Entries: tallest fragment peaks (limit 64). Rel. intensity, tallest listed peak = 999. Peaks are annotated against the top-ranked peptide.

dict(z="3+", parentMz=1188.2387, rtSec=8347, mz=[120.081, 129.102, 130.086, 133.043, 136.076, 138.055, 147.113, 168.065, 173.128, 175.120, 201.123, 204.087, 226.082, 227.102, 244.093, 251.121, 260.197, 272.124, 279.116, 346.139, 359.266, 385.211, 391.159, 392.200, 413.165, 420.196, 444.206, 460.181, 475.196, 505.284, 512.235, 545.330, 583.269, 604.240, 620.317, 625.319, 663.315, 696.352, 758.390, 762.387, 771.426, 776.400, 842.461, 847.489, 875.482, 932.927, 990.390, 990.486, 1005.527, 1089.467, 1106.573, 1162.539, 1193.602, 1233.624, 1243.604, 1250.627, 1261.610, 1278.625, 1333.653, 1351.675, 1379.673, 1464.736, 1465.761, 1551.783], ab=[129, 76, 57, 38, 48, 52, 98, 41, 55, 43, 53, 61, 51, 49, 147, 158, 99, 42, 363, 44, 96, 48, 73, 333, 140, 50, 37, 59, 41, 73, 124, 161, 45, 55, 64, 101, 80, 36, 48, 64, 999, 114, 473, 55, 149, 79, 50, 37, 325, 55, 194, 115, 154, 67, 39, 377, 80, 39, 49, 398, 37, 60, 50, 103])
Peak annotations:
imm F 120.081
y1-H2O 129.102
y1-NH3 130.086
imm C(cam) 133.043
imm Y 136.076
y1 147.113
int. SL-CO 173.128
int. SL 201.123
int. NE-H2O 226.082
int. PE 227.102
int. NE 244.093
a2 251.121
y2 260.197
int. DK[+27.9949] 272.124
b2 279.116
y3 359.266
int. IDK[+27.9949] 385.211
int. NEF 391.159
b3 392.200
int. PEGE 413.165
int. SLNE 444.206
int. C[+57.0215]SLN 475.196
b4 505.284
int. PEGEV 512.235
y5 545.330
b5 620.317
int. PEGEVL 625.319
b6-H2O 758.390
y7 771.426
b6 776.400
y8 842.461
b16 2+ 932.927
b8 990.486
y9 1005.527
y10 1106.573
b10 1162.539
y11 1193.602
a11 1233.624
b11-H2O 1243.604
y12 1250.627
b11 1261.610
y13-H2O 1333.653
y13 1351.675
y15 1551.783
Candidates, best first: {"MFIIDK[+27.9949]VDGDVC[+57.0215]SLNEFSITGSTYAPEGEVLK": "90%"}
Monoisotopic mass: 3561.6895 Da; Intensity explained: 85%; Bonds covered: 21 of 31; Organism: Mus musculus; Order not fixed by the main ion series: M1-F2, V7-D8, G9-D10, C12-E16, S18-I19, P26-E27, G28-E29

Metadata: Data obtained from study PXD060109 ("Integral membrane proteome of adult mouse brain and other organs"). This sample is of Mus musculus origin. Label-free quantitative proteomics of integral membrane fractions from brain and other organs of adult wild-type mice, used to compare the abundance of calcium transport systems (PMCA, NCX, SERCA) across tissues. There is one run per tissue. Conditions of this sample: genotype: wild type; material: skeletal muscle; extract: integral membrane fraction (carbonate-extracted); time: adult. Cleavage enzyme: trypsin.